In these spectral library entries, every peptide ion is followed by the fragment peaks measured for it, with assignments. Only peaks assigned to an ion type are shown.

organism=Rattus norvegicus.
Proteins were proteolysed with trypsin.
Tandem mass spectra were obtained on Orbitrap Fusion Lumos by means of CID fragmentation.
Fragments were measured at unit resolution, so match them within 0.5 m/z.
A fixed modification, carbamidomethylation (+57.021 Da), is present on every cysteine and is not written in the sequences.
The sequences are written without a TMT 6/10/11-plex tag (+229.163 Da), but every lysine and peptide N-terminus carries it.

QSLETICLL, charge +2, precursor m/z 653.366
245.2	7	y2
387.1	4	y3-H2O
405.2	51	y3
518.2	5	y4
558.3	5	b3
644.3	54	precursor-H2O++
687.3	13	b4
748.3	5	y6
788.4	8	b5
901.5	100	b6
902.4	5	b6 iso1
1061.6	35	b7
Estimated probability: 99%

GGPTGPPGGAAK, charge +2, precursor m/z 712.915
287.2	9	b1
344.3	18	b2
376.3	29	y1
413.7	13	y7++
447.3	19	y2
514.3	13	a4
518.4	8	y3
541.4	11	y10++
542.3	36	b4
569.9	12	y11++
571.3	13	a5
575.3	15	y4
581.2	9	b5-H2O
599.3	84	b5
632.3	19	y5
703.9	39	precursor-H2O++
729.4	38	y6
826.5	100	y7
850.4	10	b8
883.5	50	y8
978.5	21	b10
984.6	8	y9
1049.6	32	b11
1081.6	26	y10
1138.7	14	y11
Estimated probability: 99%